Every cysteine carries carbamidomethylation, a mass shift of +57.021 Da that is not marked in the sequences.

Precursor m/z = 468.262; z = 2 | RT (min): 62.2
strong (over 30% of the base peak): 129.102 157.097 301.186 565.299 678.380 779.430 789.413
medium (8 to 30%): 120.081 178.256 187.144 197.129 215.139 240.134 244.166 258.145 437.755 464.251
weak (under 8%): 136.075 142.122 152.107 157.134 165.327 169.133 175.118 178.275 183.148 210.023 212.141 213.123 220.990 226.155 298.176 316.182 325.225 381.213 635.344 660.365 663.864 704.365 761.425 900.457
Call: [+43.0058]-LTITYGPK (85%)
Formula: C43H70N10O13 | Calculated mass: 934.5124 Da | Backbone bonds with an ion: 7 of 7 | Protein: Fatty acid-binding protein, liver (Fabp1, P12710) | Taxon: Mus musculus | Neutral mass: 934.509 Da
Matched peaks: a1 129.102, immonium Y 136.075, b1 157.097, int TI-CO 187.144, int TI-H2O 197.129, int TI 215.139, y2-H2O 226.155, b2-H2O 240.134, y2 244.166, b2 258.145, y3 301.186, y7-H2O 2+ 381.213, y4 464.251, y5 565.299, b5 635.344, y6-H2O 660.365, y6 678.380, y7-H2O 761.425, y7 779.430, b7 789.413

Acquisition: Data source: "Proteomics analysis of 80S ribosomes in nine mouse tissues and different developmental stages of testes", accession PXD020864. Organism: Mus musculus. 80S monosomes isolated; proteins extracted in urea buffer, trypsin digested, desalted on tC18 Sep-Pak; nanoLC (Easy-nLC 1200, PepMap C18 trap and 25 cm analytical column) coupled to Orbitrap Fusion Lumos. Sample details: material: liver; time: adult; extract: 80S ribosome (monosome) proteins. Digestion protease: trypsin. Note that the data were acquired on Orbitrap Fusion Lumos with HCD fragmentation.